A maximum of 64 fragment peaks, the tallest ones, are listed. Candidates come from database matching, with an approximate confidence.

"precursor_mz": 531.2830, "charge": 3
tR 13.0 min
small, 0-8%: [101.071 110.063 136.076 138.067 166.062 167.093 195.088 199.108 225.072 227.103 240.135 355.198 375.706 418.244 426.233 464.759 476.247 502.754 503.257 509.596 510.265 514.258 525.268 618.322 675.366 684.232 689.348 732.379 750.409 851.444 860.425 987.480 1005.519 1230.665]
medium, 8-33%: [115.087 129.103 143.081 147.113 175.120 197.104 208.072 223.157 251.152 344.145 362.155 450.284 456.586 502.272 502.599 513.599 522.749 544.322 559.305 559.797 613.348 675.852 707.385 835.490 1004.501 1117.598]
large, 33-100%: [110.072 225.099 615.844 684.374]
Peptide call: SHHLLH(ox)THYFKR
Probability correct: 90%
Alternatives: -
Formula: C73H106N24O17 | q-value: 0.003
Peak assignments:
684.374 → y10++
225.099 → b2
615.844 → y9++
110.072 → immonium H
175.120 → y1
456.586 → y10+++
502.272 → y11+++
1117.598 → y8
613.348 → y4
251.152 → internal HL
197.104 → a2
450.284 → y3
559.305 → y8++
223.157 → internal HL-CO
344.145 → b3-H2O
362.155 → b3
1004.501 → y7
675.852 → y10-NH3++
1230.665 → y9
851.444 → y6
136.076 → immonium Y
987.480 → y7-NH3
675.366 → y10-H2O++
375.706 → y5++
426.233 → y6++
503.257 → y7++ iso1
502.754 → y7++
750.409 → y5

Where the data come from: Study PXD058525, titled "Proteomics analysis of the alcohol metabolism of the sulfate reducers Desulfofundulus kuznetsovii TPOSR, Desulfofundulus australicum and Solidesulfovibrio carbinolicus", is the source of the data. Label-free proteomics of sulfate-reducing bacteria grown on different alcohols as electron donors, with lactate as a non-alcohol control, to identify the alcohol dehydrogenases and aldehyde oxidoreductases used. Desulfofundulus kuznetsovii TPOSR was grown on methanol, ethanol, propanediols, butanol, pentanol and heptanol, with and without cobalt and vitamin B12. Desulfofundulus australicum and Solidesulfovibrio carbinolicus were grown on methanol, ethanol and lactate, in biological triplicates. The sample: material: cells; genotype: wild type; treatment: electron donor: methanol; dose: 20 mM; medium: sulfate basal medium with cobalt and vitamin B12; time: mid-exponential phase. Cleaved with trypsin. Spectra were acquired by HCD fragmentation; the instrument was Orbitrap Exploris 480.